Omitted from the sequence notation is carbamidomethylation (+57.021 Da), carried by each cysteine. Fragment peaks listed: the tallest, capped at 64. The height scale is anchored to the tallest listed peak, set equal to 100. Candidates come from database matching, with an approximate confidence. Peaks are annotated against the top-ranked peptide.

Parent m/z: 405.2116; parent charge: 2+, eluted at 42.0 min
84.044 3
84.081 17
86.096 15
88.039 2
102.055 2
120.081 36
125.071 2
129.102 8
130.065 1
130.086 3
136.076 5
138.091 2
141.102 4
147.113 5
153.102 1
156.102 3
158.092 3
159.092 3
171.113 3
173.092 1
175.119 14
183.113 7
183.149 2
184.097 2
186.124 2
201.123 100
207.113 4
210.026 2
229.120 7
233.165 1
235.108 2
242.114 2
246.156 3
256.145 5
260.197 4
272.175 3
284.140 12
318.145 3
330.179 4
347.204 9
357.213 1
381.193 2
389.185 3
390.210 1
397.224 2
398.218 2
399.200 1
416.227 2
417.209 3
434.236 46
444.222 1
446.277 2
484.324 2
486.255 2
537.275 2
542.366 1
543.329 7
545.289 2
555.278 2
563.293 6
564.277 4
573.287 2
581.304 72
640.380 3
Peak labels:
175.119	y(1)
246.156	y(2)
347.204	y(3)
434.236	y(4)
581.304	y(5)
229.120	b(2)
158.092	y(1)-NH3
330.179	y(3)-NH3
416.227	y(4)-H2O
417.209	y(4)-NH3
563.293	y(5)-H2O
88.039	a(1)
201.123	a(2)
173.092	TA internal
207.113	FS-CO internal
235.108	FS internal
86.096	immonium L/I
120.081	immonium F
Interpretation: DLFSTAR (prob. 0.99)
Molecular formula: C35H56N10O12; Monoisotopic mass: 808.4079 Da; Matched intensity: 69%; Bond coverage: 5 of 6; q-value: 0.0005; Protein match: Inactive ATP-dependent zinc metalloprotease FTSHI 3 (KIW84_011624, A0A9D5BFE7); Position in protein: 437-443; Organism: Pisum sativum; Precursor neutral mass: 808.409 Da
Another precursor seems to contribute: KVEESPPWIK (3+), giving y(1) 147.113, y(2) 260.197, b(3) 357.213, y(3) 446.277, b(4) 486.255, y(4) 543.329, b(5) 573.287, y(5) 640.380

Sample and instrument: Derived from Lathyrus oleraceus. The sample: material: chloroplast membrane fraction; extract: sucrose gradient membrane fraction, in-gel tryptic digest. The enzyme used for digestion was trypsin. Data acquired on Orbitrap Eclipse.